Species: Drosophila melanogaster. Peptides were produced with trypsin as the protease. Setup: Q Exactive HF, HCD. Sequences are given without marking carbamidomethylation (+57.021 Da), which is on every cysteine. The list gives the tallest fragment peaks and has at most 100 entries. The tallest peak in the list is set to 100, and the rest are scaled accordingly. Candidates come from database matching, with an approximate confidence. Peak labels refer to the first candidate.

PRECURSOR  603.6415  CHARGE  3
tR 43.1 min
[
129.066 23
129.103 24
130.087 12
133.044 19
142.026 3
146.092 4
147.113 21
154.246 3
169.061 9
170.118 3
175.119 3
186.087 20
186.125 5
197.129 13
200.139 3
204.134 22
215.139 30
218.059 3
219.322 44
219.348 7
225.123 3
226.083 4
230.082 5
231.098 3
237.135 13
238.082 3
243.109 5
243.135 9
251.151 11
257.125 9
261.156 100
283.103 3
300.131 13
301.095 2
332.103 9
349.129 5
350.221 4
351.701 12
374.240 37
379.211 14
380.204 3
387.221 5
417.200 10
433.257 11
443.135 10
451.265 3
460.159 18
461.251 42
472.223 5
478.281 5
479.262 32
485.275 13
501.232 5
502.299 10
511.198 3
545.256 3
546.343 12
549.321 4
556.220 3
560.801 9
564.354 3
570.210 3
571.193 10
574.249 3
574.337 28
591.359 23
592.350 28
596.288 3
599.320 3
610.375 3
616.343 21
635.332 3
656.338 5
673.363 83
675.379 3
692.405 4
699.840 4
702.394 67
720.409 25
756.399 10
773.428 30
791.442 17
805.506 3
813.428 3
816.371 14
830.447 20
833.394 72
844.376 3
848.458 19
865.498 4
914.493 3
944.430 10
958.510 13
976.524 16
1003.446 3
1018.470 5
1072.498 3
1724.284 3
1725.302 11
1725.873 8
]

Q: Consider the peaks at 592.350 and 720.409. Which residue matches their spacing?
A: Gap: 128.059 | Match: glutamine (Q) | Residue mass: 128.059

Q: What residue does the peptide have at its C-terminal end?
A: K = lysine.

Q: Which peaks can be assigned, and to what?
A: 147.11 = y1, 204.13 = y2, 261.16 = y3, 374.24 = y4, 502.30 = y5, 616.34 = y6, 673.36 = y7, 833.39 = y8, 417.20 = y8^2, 1018.47 = y10, 545.26 = y11^2, 243.14 = b2, 479.26 = b4, 592.35 = b5, 720.41 = b6, 791.44 = b7, 848.46 = b8, 976.52 = b9, 129.10 = y1-H2O, 130.09 = y1-NH3, 186.13 = y2-H2O, 485.28 = y5-NH3, 599.32 = y6-NH3, 656.34 = y7-NH3, 816.37 = y8-NH3, 944.43 = y9-NH3, 501.23 = y10-NH3^2, 225.12 = b2-H2O, 461.25 = b4-H2O, 574.34 = b5-H2O, 702.39 = b6-H2O, 351.70 = b6-H2O^2, 773.43 = b7-H2O, 387.22 = b7-H2O^2, 830.45 = b8-H2O, 958.51 = b9-H2O, 215.14 = a2, 451.27 = a4, 564.35 = a5, 692.41 = a6, 129.07 = internal-AG, 186.09 = internal-GQ, 218.06 = internal-CG, 237.14 = internal-VH, 243.11 = internal-NQ, 251.15 = internal-HI, 257.13 = internal-QAG, 300.13 = internal-GNQ, 332.10 = internal-CGN, 350.22 = internal-IVH, 379.21 = internal-HIQ, 460.16 = internal-QCGN, 478.28 = internal-VHIQ, 133.04 = Imm-C(cam)

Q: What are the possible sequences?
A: {"EIVHIQAGQCGNQIGGK": "99%"}

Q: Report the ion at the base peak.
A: m/z 261.156 corresponds to y3, i.e. the last 3 residues (GGK), charge 1+.

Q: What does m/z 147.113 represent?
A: The signal at m/z 147.113 corresponds to y1, namely the last residue (K), charge 1+.

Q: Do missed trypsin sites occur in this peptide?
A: There are none.